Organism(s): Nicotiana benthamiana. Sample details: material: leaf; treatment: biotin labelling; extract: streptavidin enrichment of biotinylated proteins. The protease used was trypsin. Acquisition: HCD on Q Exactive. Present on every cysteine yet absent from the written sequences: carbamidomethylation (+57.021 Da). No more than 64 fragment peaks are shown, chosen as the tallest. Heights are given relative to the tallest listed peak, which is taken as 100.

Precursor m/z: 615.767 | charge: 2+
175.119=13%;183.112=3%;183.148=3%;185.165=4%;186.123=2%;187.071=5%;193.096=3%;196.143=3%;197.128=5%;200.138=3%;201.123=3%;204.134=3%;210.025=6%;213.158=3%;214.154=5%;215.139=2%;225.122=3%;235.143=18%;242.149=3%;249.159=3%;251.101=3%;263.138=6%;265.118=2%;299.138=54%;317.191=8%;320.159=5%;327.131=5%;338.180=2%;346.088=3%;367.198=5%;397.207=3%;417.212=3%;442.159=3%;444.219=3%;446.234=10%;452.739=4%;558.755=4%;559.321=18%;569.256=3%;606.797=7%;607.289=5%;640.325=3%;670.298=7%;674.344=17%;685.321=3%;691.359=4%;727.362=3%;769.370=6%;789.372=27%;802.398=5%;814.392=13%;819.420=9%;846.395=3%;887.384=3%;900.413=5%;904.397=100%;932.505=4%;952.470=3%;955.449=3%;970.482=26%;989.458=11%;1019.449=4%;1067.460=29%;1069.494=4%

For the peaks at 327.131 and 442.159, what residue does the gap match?
The gap equals 115.028 and corresponds to aspartate (D), which has a residue mass of 115.027.

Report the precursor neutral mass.
Neutral mass = 2 × (m/z − 1.00728) = 1229.519 Da.

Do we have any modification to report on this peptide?
Modifications to report: none.

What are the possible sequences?
YYDDDLEAAR (0.99)

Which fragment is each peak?
175.119	y1
299.138	a2
317.191	y3
327.131	b2
346.088	int(DDD)
442.159	b3
446.234	y4
559.321	y5
674.344	y6
789.372	y7
904.397	y8
1067.460	y9

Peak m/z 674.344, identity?
Assignment for m/z 674.344: y6, i.e. the last 6 residues (DLEAAR), charge 1+.